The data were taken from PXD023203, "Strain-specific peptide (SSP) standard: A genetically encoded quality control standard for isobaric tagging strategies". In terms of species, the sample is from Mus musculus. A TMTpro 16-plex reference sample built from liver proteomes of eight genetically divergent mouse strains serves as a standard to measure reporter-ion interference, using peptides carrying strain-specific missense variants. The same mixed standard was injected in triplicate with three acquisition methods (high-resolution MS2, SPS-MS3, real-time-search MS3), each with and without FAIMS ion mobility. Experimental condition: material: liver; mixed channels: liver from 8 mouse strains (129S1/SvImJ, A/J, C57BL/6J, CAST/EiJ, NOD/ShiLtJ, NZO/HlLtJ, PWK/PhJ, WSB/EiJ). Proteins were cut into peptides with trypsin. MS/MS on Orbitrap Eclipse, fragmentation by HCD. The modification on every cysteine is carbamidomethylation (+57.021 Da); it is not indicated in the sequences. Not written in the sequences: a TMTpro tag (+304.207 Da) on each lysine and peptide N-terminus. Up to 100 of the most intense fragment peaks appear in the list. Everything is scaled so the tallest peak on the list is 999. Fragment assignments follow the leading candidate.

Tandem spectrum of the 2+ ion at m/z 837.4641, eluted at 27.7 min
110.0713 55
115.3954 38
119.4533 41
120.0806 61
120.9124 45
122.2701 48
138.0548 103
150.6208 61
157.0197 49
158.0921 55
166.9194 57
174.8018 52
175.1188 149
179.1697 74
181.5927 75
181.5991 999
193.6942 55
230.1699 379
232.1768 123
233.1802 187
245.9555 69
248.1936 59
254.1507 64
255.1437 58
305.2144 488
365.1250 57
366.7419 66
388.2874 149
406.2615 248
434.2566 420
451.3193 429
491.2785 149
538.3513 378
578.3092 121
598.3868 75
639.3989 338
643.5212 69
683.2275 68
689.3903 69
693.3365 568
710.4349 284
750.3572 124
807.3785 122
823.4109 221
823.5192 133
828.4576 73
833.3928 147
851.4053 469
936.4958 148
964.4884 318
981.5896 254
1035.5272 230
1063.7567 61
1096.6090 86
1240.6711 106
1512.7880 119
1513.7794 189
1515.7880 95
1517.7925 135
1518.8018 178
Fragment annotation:
ion	m/z
b4	693.3365
whole tag	305.2144
b6	851.4053
y1	451.3193
b1	434.2566
y2	538.3513
y3	639.3989
b7	964.4884
y4	710.4349
y7	981.5896
a1	406.2615
b8	1035.5272
a6	823.4109
b2	491.2785
a7	936.4958
b6-18	833.3928
y5	823.5192
b5	750.3572
b3	578.3092
y10	1240.6711
y8	1096.6090
precursor-18(2+)	828.4576
Match: EGSDGTLATSK
ID confidence: firm
Chemical formula: C58[13C]14H122N14[15N]4O26
Theoretical neutral mass: 1672.9129 Da
Intensity explained: 57%
Bond coverage: 10 of 10
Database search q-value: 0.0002
From protein: Signal recognition particle receptor subunit alpha (Srpra, Q9DBG7)
Residues: 175-185
Neutral mass: 1672.914 Da
Stretches of unproven order: none